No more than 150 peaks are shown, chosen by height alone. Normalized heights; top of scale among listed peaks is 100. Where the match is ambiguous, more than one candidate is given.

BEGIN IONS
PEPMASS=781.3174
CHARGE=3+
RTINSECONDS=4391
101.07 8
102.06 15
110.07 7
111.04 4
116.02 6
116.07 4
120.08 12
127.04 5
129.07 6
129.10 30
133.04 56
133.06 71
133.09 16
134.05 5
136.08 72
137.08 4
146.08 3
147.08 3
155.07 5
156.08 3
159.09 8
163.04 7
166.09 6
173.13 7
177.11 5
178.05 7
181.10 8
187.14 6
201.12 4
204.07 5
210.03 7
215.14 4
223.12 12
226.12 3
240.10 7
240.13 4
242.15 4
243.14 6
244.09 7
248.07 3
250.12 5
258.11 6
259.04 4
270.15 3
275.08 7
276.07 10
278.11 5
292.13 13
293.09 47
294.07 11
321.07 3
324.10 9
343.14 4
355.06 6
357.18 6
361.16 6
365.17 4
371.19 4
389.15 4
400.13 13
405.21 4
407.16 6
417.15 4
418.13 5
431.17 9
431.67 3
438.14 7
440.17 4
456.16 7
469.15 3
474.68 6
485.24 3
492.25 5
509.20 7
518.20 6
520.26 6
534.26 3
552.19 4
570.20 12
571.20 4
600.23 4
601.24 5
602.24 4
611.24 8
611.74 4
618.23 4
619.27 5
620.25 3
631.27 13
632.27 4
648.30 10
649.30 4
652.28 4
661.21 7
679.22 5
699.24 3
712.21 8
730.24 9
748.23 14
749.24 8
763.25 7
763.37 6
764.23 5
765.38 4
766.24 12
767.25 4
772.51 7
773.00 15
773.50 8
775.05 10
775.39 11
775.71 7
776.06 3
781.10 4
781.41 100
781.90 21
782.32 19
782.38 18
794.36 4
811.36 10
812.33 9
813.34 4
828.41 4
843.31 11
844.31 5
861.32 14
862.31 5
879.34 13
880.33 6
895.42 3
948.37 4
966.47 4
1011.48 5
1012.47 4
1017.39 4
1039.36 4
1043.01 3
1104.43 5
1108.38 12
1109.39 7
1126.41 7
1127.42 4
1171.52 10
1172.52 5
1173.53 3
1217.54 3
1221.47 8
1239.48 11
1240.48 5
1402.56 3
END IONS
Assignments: y1 133.06, y2 293.09, y3 456.16, y4 570.20, y5 699.24, y6 812.33, b2 258.11, b5 679.22, b7 879.34, b8 1039.36, b9 1126.41, b10 1239.48, b11 1402.56, y2-H2O 275.08, y2-NH3 276.07, y3-H2O 438.14, b2-H2O 240.10, b3-H2O 400.13, b5-H2O 661.21, b6-H2O 748.23, b7-H2O 861.32, b7-NH3 862.31, b9-H2O 1108.38, b10-H2O 1221.47, a1 102.06, internal SIC(cam)-H2O 343.14, internal SIC(cam) 361.16, internal QLE 371.19, internal ENY-H2O 389.15, internal LYQ 405.21, internal ENY 407.16, internal QLEN 485.24, internal SLYQ 492.25, internal YQLE 534.26, Q immonium 101.07, C(cam) immonium 133.04, Y immonium 136.08, C(cam) immonium iso1 134.05, Y immonium iso1 137.08, y4 iso1 571.20, b6-H2O iso1 749.24, y6 iso1 813.34, b9-H2O iso1 1109.39, b9 iso1 1127.42, b10 iso1 1240.48
Leading candidate: EQC(cam)C(cam)TSIC(cam)SLYQLENYC(cam)N
Certainty: 0.90
Mods: carbamidomethylation on C3, carbamidomethylation on C4, carbamidomethylation on C8 and carbamidomethylation on C17; Elemental formula: C94H144N26O36S4; Monoisotopic mass: 2340.9119 Da; Share of listed intensity explained: 40%; Backbone bonds with an ion: 13 of 17; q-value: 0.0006; Observed mass: 2340.930 Da

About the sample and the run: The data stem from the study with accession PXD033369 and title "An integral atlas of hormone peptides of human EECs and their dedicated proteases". Derived from Homo sapiens. Human ileum-derived organoids with doxycycline-inducible NEUROG3 were differentiated into enteroendocrine cells to study prohormone processing. CRISPR-Cas9 knockouts of hormone-processing proteases (PCSK1, PCSK2, PCSK1/PCSK2, CPE, CPB1 and others) were compared with parental and wild-type sibling clones by peptidomics of intracellular lysates and stimulated secretomes, in technical triplicates. Experimental condition: genotype: CPE knockout. No protease was used to prepare these peptides. Acquired on Orbitrap Exploris 480.